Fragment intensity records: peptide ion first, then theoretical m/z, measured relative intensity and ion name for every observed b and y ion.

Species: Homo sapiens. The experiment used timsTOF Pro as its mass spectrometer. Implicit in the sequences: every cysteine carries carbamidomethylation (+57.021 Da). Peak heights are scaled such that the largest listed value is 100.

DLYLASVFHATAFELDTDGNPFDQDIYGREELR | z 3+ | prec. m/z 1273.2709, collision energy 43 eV
392.1816:83 [b3+]
505.2657:67 [b4+]
523.7689:34 [b9++]
639.8255:60 [y10++]
663.3348:46 [b6+]
762.4033:67 [b7+]
876.4210:51 [y14++]
904.9318:100 [y15++]
909.4716:63 [b8+]
1012.9691:29 [y17++]
1386.6410:41 [y24++]

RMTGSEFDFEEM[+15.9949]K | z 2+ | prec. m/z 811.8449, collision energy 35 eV
423.1908:67 [y3+]
699.3018:56 [y5+]
814.3287:94 [y6+]
924.3880:100 [b8+]
961.3972:55 [y7+]
1071.4564:41 [b9+]
1329.5416:55 [b11+]

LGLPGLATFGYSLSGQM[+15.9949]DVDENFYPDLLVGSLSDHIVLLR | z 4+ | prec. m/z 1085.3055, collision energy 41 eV
551.3552:76 [b6+]
622.3923:100 [b7+]
711.4274:65 [y13++]
723.4399:42 [b8+]
865.5254:46 [y7+]
874.0093:89 [y16++]
927.5298:39 [b10+]
952.5574:69 [y8+]
1208.1313:8 [y21++]
1308.7634:64 [y12+]